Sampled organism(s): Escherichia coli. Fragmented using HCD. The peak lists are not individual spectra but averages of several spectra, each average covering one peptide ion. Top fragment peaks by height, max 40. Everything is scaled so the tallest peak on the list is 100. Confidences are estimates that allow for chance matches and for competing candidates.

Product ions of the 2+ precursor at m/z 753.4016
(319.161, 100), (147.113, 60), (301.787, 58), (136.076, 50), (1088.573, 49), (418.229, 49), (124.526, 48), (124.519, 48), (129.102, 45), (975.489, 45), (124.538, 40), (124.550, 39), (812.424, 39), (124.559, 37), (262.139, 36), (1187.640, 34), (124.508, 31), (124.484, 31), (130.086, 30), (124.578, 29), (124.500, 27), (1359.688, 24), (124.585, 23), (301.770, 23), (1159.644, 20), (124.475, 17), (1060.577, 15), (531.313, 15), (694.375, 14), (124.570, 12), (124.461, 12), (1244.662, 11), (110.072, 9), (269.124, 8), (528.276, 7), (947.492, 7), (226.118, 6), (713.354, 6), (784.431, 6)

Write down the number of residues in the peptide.
It contains 13 residues.

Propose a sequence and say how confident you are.
1) ERIEQGVYLVGDK	0.99

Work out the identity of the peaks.
129.102	y1-H2O
130.086	y1-NH3
136.076	Imm-Y
147.113	y1
262.139	y2
269.124	b2-NH3
319.161	y3
418.229	y4
528.276	b4
531.313	y5
694.375	y6
713.354	b6
784.431	a7
812.424	b7
947.492	a8
975.489	b8
1060.577	a9
1088.573	b9
1159.644	a10
1187.640	b10
1244.662	b11
1359.688	b12